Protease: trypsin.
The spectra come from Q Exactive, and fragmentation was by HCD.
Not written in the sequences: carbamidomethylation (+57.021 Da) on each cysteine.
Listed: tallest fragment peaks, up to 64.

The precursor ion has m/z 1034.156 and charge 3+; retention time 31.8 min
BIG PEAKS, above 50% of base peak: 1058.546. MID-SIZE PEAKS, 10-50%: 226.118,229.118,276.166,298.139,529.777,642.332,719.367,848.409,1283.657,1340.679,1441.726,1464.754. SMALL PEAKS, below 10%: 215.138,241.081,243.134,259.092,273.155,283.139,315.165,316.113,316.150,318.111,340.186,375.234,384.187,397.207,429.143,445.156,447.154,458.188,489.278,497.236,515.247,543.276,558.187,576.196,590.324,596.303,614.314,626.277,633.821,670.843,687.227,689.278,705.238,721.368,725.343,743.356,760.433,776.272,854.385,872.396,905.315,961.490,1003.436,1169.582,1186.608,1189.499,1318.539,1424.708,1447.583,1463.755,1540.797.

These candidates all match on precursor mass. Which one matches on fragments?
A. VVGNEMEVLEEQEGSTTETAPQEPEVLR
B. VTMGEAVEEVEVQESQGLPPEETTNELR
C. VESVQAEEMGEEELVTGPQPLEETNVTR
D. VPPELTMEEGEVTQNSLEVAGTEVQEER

C, sequence VESVQAEEMGEEELVTGPQPLEETNVTR.

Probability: 99%
Fragment ions: 215.138 internal-EL-CO | 226.118 internal-PQ | 229.118 b2 | 241.081 internal-EE-H2O | 243.134 internal-EL | 259.092 internal-EE | 276.166 y2 | 283.139 internal-GPQ | 298.139 b3-H2O | 315.165 internal-SVQ | 316.113 internal-GEE | 316.150 b3 | 318.111 internal-EMG | 340.186 internal-PLE | 375.234 y3 | 384.187 internal-TGPQ | 397.207 b4-H2O | 445.156 internal-GEEE | 447.154 internal-EEMG | 458.188 internal-QAEE | 489.278 y4 | 529.777 y9^2 | 543.276 b5 | 590.324 y5 | 596.303 b6-H2O | 614.314 b6 | 633.821 y11-NH3^2 | 642.332 y11^2 | 670.843 y12^2 | 719.367 y6 | 721.368 y13^2 | 725.343 b7-H2O | 743.356 b7 | 848.409 y7 | 854.385 b8-H2O | 872.396 b8 | 961.490 y8 | 1003.436 b9 | 1058.546 y9 | 1169.582 y10-NH3 | 1186.608 y10 | 1189.499 b11 | 1283.657 y11 | 1318.539 b12 | 1340.679 y12 | 1424.708 y13-NH3 | 1441.726 y13 | 1447.583 b13 | 1540.797 y14